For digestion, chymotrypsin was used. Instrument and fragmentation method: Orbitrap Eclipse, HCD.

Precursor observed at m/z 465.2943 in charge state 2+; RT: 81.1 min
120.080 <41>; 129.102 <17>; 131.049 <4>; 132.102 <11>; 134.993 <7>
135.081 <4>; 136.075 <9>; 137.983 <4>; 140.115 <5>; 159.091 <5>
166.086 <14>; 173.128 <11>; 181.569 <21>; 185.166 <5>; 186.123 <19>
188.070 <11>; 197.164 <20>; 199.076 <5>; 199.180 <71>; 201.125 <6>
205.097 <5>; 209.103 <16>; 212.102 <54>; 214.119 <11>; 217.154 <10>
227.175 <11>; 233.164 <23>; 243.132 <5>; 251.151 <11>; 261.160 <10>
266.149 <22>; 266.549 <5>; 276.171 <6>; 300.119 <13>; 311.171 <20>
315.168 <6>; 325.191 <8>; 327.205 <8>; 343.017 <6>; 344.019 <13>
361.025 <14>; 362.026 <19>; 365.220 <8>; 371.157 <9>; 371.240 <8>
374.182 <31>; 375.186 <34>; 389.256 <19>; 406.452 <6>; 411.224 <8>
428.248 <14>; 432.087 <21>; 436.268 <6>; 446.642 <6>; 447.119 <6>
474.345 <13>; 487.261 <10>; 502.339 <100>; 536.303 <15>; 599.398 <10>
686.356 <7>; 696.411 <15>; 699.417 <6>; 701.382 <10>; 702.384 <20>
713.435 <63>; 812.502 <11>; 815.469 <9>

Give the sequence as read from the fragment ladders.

Neutral mass 928.574 Da (precursor m/z 465.2943, 2+).

b ladder as read from the N-terminus, with a proton (1.007) as the base:
b2 276.171: +275.164 = a gap (could be F + K, in either order)
b3 389.256: +113.085 = L/I
b4 502.339: +113.083 = L/I
b5 599.398: +97.059 = P
b6 713.435: +114.037 = N
b7 812.502: +99.067 = V
Last b ion to whole peptide (MH+, less water): 99.07 = V

What the steps support is <275.164>LLPNVV; they leave the rest open. L stands for leucine or isoleucine, which have the same mass.

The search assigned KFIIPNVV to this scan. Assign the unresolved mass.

KF weighs 275.163, for the gap of 275.164.
Total: 928.575 Da calculated, 928.574 Da from the precursor.

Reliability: 99%
Annotation: {"imm. F": 120.080, "y2": 217.154, "b2": 276.171, "int(PNV)": 311.171, "b3-H2O": 371.240, "b3": 389.256, "y4-NH3": 411.224, "y4": 428.248, "a4": 474.345, "b4": 502.339, "b5": 599.398, "b6-NH3": 696.411, "b6": 713.435, "b7": 812.502}